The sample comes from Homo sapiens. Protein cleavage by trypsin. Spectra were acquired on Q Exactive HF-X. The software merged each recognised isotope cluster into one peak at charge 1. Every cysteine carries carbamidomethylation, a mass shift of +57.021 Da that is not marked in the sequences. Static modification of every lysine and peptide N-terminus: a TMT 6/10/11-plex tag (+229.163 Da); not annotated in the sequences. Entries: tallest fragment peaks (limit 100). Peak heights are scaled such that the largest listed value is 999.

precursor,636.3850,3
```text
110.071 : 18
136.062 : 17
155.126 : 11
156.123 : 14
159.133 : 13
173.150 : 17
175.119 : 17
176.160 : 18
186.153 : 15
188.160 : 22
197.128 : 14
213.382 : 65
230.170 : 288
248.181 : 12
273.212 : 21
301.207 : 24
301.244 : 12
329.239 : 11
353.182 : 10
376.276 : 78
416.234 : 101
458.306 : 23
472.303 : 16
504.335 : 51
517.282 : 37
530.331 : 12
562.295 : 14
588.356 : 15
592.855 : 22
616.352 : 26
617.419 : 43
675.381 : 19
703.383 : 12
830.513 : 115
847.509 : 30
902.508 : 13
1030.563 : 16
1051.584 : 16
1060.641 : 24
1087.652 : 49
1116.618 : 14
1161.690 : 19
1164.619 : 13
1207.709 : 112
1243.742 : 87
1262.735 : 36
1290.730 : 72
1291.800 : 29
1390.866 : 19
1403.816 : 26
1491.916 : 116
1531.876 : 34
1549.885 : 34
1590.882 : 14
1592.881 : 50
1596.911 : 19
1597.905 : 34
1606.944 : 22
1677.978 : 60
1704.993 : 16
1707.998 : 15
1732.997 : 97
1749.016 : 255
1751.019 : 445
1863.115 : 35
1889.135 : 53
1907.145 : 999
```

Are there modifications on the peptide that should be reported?
Modifications to report: none.

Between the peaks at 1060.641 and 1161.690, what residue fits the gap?
With a residue mass of 101.048, threonine (T) matches the gap of 101.049.

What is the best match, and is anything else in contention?
ADTVSKTELQK
Assignment confidence: 99%
Alternatives: none

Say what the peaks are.
1907.145	parent
230.170	tag ion
1491.916	y9
416.234	b2
376.276	y1
1290.730	b8
504.335	y2
617.419	y3
517.282	b3
1262.735	a8
1531.876	b10
847.509	y5
1291.800	y7
616.352	b4
1403.816	b9
301.207	b1
1060.641	b6
1606.944	y10
273.212	a1
1161.690	b7
1390.866	y8
588.356	a4
703.383	b5

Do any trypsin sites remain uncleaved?
1, located after K6.